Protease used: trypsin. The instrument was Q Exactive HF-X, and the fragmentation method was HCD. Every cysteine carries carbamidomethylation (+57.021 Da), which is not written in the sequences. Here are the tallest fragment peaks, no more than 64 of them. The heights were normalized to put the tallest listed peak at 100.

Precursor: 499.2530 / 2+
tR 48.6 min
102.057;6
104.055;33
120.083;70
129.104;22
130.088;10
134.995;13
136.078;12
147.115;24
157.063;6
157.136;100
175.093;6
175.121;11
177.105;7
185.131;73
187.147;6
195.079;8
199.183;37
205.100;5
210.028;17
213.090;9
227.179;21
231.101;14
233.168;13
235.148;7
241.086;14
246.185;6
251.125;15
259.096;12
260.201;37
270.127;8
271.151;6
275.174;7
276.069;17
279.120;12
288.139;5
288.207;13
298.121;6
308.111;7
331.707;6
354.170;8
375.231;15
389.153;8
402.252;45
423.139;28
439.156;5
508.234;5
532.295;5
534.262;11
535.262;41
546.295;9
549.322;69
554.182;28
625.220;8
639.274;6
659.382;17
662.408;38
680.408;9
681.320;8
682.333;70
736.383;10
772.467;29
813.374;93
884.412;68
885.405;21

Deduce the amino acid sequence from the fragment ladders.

The precursor appears at m/z 499.2530 with charge 2+; its neutral mass is 996.491 Da.

y series (read from the C-terminus; start 19.018, water plus a proton):
y1 147.115: +128.097 = K
y2 260.201: +113.086 = L/I
y3 375.231: +115.030 = D
y4 535.262: +160.031 = C(+57.02)
y5 682.333: +147.071 = F
y6 813.374: +131.041 = M
y7 884.412: +71.038 = A
Intact peptide (MH+) less the final y ion: 113.09 = L/I

Matched to LAMFCDIK, 996.477 Da calc. These steps cannot tell L from I.

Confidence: 0.99
Ions assigned:
- 104.055: Imm-M
- 120.083: Imm-F
- 129.104: y1-H2O
- 130.088: y1-NH3
- 147.115: y1
- 157.136: a2
- 185.131: b2
- 251.125: MF-CO internal
- 260.201: y2
- 276.069: CD internal
- 279.120: MF internal
- 308.111: FC internal
- 375.231: y3
- 389.153: CDI internal
- 423.139: FCD internal
- 439.156: MFC internal
- 535.262: y4
- 554.182: MFCD internal
- 682.333: y5
- 813.374: y6
- 884.412: y7